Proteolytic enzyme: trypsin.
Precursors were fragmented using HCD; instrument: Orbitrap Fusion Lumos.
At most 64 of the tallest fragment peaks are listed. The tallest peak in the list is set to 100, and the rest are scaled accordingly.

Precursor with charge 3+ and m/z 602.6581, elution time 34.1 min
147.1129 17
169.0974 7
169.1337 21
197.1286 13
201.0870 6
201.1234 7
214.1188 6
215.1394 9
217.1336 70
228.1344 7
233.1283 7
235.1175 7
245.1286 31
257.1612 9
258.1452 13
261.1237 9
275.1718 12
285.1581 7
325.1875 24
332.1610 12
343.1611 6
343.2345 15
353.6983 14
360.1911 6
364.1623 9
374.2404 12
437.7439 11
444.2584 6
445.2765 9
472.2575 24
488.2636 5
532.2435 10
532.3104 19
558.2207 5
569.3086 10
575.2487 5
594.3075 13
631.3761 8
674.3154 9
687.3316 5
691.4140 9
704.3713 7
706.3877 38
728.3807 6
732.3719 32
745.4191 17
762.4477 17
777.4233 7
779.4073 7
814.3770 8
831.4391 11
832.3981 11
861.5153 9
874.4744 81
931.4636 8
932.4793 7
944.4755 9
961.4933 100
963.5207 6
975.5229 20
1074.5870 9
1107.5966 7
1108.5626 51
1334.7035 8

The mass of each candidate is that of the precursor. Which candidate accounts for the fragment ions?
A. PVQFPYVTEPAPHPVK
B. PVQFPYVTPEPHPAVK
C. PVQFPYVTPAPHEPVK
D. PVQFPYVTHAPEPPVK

C fits best. Matched ions (b and y): 15 for A, 15 for B, 18 for C and 15 for D.

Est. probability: 0.99
Fragment ions:
y1	147.1129
a2	169.1337
b2	197.1286
b3	325.1875
y3	343.2345
y6^2	353.6983
internal PYV	360.1911
internal PHE	364.1623
y8^2	437.7439
a4	444.2584
b4	472.2575
y9^2	488.2636
b5	569.3086
y6	706.3877
b6	732.3719
y7	777.4233
b7	831.4391
y8	874.4744
b8	932.4793
y9	975.5229
y10	1074.5870
b12	1334.7035